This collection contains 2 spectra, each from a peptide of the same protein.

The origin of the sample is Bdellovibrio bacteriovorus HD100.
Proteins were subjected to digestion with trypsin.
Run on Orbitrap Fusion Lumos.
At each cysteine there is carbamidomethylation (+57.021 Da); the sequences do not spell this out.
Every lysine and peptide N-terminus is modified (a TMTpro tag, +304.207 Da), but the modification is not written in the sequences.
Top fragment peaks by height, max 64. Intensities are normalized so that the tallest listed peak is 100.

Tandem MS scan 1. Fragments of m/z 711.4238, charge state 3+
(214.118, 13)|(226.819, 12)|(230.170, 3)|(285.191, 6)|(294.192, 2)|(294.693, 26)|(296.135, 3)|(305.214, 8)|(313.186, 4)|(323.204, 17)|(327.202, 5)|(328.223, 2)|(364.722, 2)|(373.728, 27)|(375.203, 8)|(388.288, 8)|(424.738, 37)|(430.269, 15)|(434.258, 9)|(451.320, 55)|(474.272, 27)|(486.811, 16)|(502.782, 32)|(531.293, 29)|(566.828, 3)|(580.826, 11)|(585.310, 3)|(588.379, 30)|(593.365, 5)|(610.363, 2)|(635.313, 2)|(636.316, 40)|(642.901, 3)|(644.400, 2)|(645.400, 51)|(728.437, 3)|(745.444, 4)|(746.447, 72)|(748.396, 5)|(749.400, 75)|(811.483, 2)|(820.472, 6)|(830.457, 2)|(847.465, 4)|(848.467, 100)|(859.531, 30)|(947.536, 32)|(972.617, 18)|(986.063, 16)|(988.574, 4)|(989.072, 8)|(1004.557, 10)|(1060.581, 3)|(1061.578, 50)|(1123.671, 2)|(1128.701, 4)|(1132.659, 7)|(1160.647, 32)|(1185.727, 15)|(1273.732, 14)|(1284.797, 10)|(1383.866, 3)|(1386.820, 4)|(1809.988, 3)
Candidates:
  ESDLVVGGVLITGHK - 0.99
What each peak is:
ion	m/z
b5	848.467
b4	749.400
y4	746.447
y1	451.320
y3	645.400
b8	1061.578
b3	636.316
b9	1160.647
b6	947.536
y5	859.531
y2	588.379
y4 2+	373.728
y2 2+	294.693
y6	972.617
y3 2+	323.204
y6 2+	486.811
y5 2+	430.269
y9	1185.727
b10	1273.732
internal VGG	214.118
b7	1004.557
y10	1284.797
b1	434.258
whole tag	305.214
a9	1132.659
a5	820.472
y9 2+	593.365
internal GGVL	327.202
y8	1128.701
internal VVGG	313.186
b11	1386.820
internal TGH	296.135
y4-H2O	728.437
y10 2+	642.901
y11	1383.866
b5-H2O	830.457
y4-H2O 2+	364.722
internal LIT	328.223

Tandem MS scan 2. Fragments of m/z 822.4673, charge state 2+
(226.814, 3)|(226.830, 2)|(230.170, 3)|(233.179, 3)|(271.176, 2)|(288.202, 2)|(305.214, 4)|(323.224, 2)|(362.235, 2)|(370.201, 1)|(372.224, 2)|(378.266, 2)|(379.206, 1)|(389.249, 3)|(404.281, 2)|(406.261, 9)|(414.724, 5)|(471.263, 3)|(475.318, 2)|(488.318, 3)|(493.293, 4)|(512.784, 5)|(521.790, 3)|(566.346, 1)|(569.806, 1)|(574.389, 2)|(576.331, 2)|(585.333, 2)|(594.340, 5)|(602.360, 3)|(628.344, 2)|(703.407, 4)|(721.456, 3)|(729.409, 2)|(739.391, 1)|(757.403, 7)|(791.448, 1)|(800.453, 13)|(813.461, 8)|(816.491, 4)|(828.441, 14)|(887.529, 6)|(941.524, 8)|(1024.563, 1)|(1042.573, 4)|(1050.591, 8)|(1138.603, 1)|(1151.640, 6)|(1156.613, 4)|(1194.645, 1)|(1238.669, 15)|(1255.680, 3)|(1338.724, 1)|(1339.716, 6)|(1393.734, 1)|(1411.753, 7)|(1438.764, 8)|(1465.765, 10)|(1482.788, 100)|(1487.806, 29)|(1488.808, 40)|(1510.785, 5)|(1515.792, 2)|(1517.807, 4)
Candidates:
  TSTYALTNVTLR - 0.99
What each peak is:
ion	m/z
y11	1238.669
b5	828.441
b1	406.261
p-H2O 2+	813.461
b6	941.524
y9	1050.591
b4	757.403
y8	887.529
y10	1151.640
b3	594.340
b8	1156.613
b7	1042.573
b2	493.293
y6	703.407
y7	816.491
whole tag	305.214
b9	1255.680
y3	389.249
y5	602.360
y4	488.318
y3-NH3	372.224
y2-NH3	271.176
y5-NH3	585.333
a1	378.266
y2	288.202
a4	729.409
b7-H2O	1024.563
b10-H2O	1338.724
b4-H2O	739.391
a3	566.346
b8-H2O	1138.603

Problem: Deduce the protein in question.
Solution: Alanine dehydrogenase (alaDH, Q6MKC3).

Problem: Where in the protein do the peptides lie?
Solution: ESDLVVGGVLITGHK (231-245), TSTYALTNVTLR (308-319).

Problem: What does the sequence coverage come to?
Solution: 27/368 residues (7%).